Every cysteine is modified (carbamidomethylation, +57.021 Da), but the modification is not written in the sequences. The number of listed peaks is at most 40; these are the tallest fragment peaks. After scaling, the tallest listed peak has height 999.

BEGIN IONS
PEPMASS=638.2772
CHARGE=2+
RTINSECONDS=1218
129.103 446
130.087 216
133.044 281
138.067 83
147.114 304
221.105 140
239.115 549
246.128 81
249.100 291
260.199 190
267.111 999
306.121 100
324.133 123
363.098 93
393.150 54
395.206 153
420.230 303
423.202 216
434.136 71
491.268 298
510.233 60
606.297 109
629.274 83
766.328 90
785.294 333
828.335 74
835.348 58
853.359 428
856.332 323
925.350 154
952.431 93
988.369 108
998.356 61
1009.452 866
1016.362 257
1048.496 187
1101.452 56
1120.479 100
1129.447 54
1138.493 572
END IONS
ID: HEGVSCDACLK, 0.99
Modified residues: only the fixed ones
Chemical formula: C50H82N16O19S2
Theoretical neutral mass: 1274.5384 Da
Explained intensity: 93%
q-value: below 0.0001
Measured neutral mass: 1274.540 Da
Residues whose order the peaks leave open: none
Assigned peaks: 267.111 -> b2, 1009.452 -> y9, 1138.493 -> y10, 239.115 -> a2, 129.103 -> y1-H2O, 853.359 -> y7, 785.294 -> b7, 856.332 -> b8, 147.114 -> y1, 420.230 -> y3, 491.268 -> y4, 249.100 -> b2-H2O, 133.044 -> Imm-C(cam), 1016.362 -> b9, 423.202 -> b4, 130.087 -> y1-NH3, 260.199 -> y2, 395.206 -> a4, 324.133 -> b3, 606.297 -> y5, 988.369 -> a9, 306.121 -> b3-H2O, 1120.479 -> y10-H2O, 363.098 -> internal-SCD, 952.431 -> y8, 766.328 -> y6, 629.274 -> parent-H2O 2+, 828.335 -> a8, 434.136 -> internal-SCDA, 998.356 -> b9-H2O, 510.233 -> b5, 835.348 -> y7-H2O, 1101.452 -> a10, 1129.447 -> b10, 393.150 -> b7 2+

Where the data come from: Enzyme used for proteolysis: trypsin. For these measurements the instrument was Orbitrap Exploris 480 and fragmentation was done by HCD.